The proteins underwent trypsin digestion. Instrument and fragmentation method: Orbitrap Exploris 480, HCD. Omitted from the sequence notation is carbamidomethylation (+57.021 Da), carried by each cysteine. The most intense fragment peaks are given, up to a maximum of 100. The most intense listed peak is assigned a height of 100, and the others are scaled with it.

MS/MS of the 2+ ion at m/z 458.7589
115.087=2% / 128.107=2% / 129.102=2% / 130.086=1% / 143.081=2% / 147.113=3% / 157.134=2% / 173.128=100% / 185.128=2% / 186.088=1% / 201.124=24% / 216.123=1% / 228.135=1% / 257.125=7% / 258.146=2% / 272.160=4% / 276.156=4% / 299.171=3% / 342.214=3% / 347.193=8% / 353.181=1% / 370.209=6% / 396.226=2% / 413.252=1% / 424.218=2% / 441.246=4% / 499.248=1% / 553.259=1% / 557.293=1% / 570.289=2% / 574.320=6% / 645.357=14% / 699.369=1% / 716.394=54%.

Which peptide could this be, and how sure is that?
SLAANLAEK
Estimated confidence: confident

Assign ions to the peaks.
115.087	internal AA-CO
129.102	y1-H2O
130.086	y1-NH3
143.081	internal AA
147.113	y1
157.134	internal LA-CO
173.128	a2
185.128	internal LA
186.088	internal AN
201.124	b2
228.135	internal NL
257.125	internal AAN
258.146	y2-H2O
272.160	b3
276.156	y2
299.171	internal ANL
347.193	y3
370.209	internal LAAN
557.293	y5-NH3
574.320	y5
645.357	y6
699.369	y7-NH3
716.394	y7

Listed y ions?
y1, y2, y3, y5, y6 and y7.

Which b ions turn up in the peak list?
b2 and b3.

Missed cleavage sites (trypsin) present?
No, none.